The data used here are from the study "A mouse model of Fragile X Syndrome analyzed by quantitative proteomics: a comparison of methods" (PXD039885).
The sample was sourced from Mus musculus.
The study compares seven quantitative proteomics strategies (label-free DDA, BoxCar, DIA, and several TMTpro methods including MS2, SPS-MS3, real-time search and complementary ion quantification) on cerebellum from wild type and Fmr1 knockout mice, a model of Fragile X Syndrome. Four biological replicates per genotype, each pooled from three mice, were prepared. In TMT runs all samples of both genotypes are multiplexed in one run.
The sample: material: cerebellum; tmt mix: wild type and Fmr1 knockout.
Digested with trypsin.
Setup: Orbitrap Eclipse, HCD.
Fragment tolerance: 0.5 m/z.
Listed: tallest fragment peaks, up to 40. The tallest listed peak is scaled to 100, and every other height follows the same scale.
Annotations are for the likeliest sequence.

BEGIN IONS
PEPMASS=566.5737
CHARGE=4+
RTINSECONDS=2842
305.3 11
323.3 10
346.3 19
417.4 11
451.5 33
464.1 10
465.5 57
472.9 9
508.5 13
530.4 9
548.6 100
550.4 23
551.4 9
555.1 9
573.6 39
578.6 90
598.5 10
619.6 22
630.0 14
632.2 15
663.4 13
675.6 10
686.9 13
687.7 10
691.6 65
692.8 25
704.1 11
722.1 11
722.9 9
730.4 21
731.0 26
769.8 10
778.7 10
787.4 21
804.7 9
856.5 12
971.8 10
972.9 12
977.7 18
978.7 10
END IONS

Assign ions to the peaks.
451.5  y1
548.6  y2
619.6  y3
472.9  y6^2
573.6  y8^2
630.0  y9^2
730.4  y11^2
787.4  y12^2
465.5  b1
578.6  b2
691.6  b3
804.7  b4
550.4  a2

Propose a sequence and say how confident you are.
- [+304.2071]-C[+57.0215]ILLSNLSNTSHAPK[+304.2071] (secure)

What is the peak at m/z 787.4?
m/z 787.4: y12^2, the last 12 residues (LSNLSNTSHAPK), charge 2+.

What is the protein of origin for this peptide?
Fatty acid synthase (Fasn, P19096), residues 1464 to 1478.